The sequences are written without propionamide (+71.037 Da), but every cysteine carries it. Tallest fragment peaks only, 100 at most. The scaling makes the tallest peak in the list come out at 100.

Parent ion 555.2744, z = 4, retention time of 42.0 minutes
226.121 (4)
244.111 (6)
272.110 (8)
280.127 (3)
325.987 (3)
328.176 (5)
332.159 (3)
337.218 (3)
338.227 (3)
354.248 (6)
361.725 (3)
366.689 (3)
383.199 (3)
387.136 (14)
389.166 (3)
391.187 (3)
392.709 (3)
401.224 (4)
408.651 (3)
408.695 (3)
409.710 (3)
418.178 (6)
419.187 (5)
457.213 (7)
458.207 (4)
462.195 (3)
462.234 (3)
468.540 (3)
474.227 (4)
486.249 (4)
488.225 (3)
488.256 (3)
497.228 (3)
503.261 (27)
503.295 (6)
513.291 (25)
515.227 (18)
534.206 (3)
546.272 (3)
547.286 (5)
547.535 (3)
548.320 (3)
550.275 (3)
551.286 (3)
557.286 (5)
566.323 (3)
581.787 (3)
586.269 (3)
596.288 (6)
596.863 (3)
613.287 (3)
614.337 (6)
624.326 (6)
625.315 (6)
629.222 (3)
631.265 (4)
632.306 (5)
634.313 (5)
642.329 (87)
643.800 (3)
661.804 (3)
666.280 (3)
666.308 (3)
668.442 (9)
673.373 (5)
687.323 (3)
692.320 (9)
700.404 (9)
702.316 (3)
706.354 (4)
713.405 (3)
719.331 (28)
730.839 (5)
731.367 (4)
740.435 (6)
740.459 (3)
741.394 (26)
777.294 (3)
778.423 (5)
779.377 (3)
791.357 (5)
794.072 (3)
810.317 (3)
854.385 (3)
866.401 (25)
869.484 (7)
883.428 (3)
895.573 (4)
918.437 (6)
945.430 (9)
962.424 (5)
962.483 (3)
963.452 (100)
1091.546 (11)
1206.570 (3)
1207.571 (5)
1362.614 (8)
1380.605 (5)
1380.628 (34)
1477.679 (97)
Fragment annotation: 503.261 [y4]; 632.306 [y5]; 719.331 [y6]; 866.401 [y7]; 963.452 [y8]; 1091.546 [y9]; 546.272 [y9++]; 1206.570 [y10]; 1380.628 [y11]; 1477.679 [y12]; 513.291 [b5]; 642.329 [b6]; 741.394 [b7]; 702.316 [y6-NH3]; 945.430 [y8-H2O]; 1362.614 [y11-H2O]; 730.839 [y12-NH3++]; 624.326 [b6-H2O]; 614.337 [a6]; 713.405 [a7]; 332.159 [internal-PFS]; 387.136 [internal-PCD]; 418.178 [internal-CDK]; 457.213 [internal-PVME]; 515.227 [internal-PCDK]; 1207.571 [y10 iso1]
Candidate sequences:
#1 KGPVMEVPCDKPFSEEQAR 99%
Formula: C95H152N26O31S2 | Calculated mass: 2217.0558 Da | Cleavages seen: 11 of 18 | Protein: Calcium/calmodulin-dependent protein kinase kinase 1 (CAMKK1, Q8N5S9) | Protein positions: 235-253 | Taxon: Homo sapiens | Neutral mass: 2217.068 Da

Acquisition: In terms of species, the sample is from Homo sapiens. Experimental condition: material: cerebral cortex; clinical group: chronic traumatic encephalopathy; extract: sarkosyl-insoluble fraction. The proteins had been digested by trypsin. Spectrometer: timsTOF Pro.